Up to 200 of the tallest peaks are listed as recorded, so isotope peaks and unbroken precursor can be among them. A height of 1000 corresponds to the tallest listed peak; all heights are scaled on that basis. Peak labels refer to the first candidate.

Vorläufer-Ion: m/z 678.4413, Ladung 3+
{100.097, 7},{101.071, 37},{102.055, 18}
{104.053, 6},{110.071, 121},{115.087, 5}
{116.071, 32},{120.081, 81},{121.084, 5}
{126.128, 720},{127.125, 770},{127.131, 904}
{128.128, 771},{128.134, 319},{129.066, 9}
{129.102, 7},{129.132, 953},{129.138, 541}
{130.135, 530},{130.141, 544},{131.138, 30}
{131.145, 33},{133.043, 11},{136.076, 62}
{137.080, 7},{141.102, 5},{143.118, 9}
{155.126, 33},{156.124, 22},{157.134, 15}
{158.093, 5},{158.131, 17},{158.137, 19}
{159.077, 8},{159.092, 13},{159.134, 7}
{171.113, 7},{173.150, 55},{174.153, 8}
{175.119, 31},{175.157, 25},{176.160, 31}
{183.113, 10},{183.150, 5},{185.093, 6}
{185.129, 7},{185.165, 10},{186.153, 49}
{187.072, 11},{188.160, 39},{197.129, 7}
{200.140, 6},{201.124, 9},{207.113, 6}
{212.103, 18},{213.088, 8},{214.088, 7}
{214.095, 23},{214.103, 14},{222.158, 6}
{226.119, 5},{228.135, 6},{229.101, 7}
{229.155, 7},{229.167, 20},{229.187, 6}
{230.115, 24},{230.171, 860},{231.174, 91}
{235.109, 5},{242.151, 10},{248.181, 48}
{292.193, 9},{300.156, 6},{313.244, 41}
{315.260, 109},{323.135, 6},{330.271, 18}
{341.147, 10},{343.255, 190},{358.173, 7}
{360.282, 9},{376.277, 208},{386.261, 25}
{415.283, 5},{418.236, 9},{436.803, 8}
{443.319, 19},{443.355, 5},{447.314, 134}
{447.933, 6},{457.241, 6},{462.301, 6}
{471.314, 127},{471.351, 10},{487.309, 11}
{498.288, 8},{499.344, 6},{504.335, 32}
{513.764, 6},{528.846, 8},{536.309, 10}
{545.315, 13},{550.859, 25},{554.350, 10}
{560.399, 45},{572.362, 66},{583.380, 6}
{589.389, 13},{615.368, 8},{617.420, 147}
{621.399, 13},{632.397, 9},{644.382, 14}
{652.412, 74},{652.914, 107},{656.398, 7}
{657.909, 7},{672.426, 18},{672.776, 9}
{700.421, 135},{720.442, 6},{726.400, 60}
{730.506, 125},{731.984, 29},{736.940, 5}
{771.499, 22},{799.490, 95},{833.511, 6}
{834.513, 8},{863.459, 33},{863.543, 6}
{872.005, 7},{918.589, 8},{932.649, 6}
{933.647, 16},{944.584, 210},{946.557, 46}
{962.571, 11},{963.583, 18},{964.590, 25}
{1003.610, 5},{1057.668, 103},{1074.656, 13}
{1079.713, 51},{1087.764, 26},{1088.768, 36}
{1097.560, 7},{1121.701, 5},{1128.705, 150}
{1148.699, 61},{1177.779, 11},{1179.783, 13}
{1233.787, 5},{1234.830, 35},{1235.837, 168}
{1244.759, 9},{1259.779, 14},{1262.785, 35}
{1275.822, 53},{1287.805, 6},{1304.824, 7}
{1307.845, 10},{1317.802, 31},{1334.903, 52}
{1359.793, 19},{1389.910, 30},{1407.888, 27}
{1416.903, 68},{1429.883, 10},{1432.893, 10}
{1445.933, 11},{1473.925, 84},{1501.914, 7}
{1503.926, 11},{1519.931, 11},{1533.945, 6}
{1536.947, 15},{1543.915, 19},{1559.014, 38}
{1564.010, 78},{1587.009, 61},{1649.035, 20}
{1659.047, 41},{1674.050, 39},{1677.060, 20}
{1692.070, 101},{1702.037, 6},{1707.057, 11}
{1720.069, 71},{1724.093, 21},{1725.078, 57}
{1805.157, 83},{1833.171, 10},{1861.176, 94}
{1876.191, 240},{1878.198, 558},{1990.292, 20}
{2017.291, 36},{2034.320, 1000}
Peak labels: 376.277 y(1), 447.314 y(2), 560.399 y(3), 617.420 y(4), 730.506 y(5), 1087.764 y(6), 1234.830 y(7), 343.255 b(1), 471.314 b(2), 572.362 b(3), 700.421 b(4), 799.490 b(5), 946.557 b(6), 652.412 b(7)++, 1416.903 b(8), 1473.925 b(9), 1587.009 b(10), 1674.050 y(11)-NH3, 554.350 b(3)-H2O, 315.260 a(1), 443.319 a(2), 672.426 a(4), 771.499 a(5), 1445.933 a(9), 1559.014 a(10), 242.151 int(GLA), 358.173 int(QTQ), 457.241 int(QTQV), 101.071 immonium Q, 120.081 immonium F, 230.171 intact tag, 126.128 tag reporter, 127.125 tag reporter, 127.131 tag reporter, 128.128 tag reporter, 128.134 tag reporter, 129.132 tag reporter, 129.138 tag reporter, 130.135 tag reporter, 130.141 tag reporter, 131.138 tag reporter, 131.145 tag reporter, 121.084 immonium F iso1, 231.174 intact tag iso1, 652.914 b(7)++ iso1
Best candidate: [TMT6plex]-LQTQVFK[TMT6plex]LGLAK[TMT6plex]
Conf.: 99%
Runners-up: none
Modified residues: a TMT 6/10/11-plex tag on the N-terminus, a TMT 6/10/11-plex tag on K7 and a TMT 6/10/11-plex tag on K12
Theoretical neutral mass: 2032.3017 Da
Precursor error: +0.2 ppm
Share of listed intensity explained: 64%
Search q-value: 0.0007
Protein: Small ribosomal subunit protein uS4 (RPS9, P46781)
Residues: 110-121
Order taken from the database: none

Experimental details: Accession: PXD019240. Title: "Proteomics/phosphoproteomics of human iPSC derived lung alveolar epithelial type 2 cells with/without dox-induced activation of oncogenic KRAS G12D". Sample: Homo sapiens. Conditions of this sample: strain: iPSC line with NKX2-1 GFP and SFTPC tdTomato reporters; material: iPSC-derived alveolar epithelial type 2 cells; genotype: doxycycline-inducible KRAS G12D in AAVS1; extract: whole proteome; tmt mix: doxycycline vs vehicle. Protease: trypsin. Measurements were performed with Q Exactive HF-X as the instrument. Multiply charged fragments may be listed at their singly charged m/z, since the data were charge-deconvoluted.